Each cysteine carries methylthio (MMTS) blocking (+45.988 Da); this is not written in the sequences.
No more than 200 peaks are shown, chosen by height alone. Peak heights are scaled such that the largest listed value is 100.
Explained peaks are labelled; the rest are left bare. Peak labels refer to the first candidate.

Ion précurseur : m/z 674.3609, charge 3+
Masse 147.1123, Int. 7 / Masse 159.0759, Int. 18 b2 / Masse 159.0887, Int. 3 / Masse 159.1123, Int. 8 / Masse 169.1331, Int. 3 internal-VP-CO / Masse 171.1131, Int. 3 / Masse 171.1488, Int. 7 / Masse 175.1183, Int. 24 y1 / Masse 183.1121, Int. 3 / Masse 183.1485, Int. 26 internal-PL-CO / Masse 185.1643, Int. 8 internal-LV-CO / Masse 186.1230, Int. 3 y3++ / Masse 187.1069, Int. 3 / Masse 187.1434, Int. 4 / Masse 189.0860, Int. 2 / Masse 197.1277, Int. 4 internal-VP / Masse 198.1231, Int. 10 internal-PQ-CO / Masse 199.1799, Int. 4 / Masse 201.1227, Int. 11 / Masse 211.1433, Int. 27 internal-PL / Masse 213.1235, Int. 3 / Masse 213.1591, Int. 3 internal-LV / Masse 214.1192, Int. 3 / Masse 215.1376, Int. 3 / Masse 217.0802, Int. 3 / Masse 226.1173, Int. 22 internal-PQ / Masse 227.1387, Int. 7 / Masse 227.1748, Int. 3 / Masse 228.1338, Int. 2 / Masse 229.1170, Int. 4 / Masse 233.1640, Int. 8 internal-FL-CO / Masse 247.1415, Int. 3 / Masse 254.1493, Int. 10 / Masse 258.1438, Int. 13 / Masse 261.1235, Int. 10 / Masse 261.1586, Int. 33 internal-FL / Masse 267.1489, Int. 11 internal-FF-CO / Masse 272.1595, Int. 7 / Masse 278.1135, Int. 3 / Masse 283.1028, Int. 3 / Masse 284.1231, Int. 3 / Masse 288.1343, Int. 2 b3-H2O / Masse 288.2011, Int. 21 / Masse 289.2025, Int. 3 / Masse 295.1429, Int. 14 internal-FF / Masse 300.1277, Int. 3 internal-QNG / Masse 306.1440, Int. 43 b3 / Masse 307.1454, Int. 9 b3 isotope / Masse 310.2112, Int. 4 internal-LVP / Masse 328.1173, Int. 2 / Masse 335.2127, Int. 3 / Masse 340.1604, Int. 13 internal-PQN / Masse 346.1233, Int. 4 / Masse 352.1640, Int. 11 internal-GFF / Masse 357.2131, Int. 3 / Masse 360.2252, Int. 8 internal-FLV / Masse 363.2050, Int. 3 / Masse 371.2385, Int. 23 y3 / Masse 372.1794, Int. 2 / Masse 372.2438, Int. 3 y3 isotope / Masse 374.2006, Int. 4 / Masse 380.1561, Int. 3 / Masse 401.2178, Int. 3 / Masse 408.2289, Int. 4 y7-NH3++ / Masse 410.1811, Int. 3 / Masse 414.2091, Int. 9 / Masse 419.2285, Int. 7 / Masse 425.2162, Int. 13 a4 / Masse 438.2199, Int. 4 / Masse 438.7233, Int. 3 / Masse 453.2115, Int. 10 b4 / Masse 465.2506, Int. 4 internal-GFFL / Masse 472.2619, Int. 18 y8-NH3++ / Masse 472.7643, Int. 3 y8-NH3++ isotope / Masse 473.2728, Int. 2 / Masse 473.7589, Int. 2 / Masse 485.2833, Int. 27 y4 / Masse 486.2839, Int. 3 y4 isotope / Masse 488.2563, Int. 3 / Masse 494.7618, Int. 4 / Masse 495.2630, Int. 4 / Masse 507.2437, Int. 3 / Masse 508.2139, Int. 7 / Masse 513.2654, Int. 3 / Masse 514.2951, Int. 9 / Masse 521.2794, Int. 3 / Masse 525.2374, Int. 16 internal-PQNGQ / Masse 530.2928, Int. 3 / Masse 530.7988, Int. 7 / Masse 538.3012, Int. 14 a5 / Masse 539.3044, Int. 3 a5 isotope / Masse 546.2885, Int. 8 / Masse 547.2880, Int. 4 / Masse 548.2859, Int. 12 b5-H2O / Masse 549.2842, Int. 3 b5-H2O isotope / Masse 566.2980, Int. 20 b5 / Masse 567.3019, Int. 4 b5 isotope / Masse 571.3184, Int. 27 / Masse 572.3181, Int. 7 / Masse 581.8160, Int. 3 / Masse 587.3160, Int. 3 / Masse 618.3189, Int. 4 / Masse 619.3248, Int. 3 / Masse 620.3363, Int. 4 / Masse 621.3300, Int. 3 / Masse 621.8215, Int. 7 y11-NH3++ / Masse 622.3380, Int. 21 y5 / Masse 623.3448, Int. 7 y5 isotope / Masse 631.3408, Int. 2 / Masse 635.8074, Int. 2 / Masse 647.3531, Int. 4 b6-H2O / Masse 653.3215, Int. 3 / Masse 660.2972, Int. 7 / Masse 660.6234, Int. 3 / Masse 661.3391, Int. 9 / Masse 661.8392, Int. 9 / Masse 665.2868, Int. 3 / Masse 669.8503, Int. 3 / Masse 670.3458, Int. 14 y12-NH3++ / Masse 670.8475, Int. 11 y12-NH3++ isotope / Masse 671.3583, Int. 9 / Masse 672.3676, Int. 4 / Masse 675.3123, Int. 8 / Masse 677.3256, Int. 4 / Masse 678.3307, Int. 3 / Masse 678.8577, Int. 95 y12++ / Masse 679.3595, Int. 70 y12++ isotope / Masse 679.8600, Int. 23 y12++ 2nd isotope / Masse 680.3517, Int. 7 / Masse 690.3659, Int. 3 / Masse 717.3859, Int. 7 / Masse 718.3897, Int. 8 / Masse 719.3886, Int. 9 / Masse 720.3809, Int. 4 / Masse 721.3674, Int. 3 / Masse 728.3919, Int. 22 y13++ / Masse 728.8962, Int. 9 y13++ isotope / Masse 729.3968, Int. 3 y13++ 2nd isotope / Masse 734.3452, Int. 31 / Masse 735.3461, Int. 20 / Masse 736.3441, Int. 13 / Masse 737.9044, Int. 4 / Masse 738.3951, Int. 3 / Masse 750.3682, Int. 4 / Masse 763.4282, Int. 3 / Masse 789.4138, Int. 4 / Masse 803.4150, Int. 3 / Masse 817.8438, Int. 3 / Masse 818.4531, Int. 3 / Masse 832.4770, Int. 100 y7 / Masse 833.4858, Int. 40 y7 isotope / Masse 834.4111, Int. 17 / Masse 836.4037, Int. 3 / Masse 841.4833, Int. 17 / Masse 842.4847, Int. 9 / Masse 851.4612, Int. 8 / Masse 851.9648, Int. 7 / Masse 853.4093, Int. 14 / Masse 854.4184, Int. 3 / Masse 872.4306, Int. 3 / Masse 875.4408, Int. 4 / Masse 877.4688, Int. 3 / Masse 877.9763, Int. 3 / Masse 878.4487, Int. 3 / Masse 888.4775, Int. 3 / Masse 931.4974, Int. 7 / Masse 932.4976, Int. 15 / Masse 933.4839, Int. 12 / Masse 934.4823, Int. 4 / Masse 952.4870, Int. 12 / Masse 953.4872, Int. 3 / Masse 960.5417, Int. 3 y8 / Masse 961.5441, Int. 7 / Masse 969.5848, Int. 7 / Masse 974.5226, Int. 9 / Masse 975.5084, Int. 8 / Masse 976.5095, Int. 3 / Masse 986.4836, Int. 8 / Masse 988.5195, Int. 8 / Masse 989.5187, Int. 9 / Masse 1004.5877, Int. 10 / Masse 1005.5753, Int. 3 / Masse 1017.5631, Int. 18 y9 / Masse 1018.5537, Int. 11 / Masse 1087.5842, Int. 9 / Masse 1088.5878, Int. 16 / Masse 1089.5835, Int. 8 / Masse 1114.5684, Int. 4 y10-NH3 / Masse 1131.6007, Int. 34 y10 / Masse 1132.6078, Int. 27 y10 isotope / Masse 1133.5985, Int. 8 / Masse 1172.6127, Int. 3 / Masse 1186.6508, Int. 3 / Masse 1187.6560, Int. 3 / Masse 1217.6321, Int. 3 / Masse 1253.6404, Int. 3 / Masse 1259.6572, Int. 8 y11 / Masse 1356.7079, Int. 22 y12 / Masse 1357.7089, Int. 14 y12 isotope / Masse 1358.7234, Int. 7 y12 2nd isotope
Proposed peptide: TGFFLVPQNGQPLHNPVR
Match confidence: 99%
Modified residues: none
Molecular formula: C93H141N27O24
Calculated mass: 2020.0643 Da
Matched intensity: 56%
Cleavages seen: 14 of 17
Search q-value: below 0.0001
Measured neutral mass: 2020.061 Da
Order taken from the database: T1-G2, P12-L13, P16-V17

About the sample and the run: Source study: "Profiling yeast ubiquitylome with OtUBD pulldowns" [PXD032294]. Species sampled: Saccharomyces cerevisiae. The sample: material: whole cell lysate, affinity pulldown eluate; medium: YPD; time: mid-exponential phase. Proteolysis was carried out with trypsin. Acquisition instrument: Q Exactive.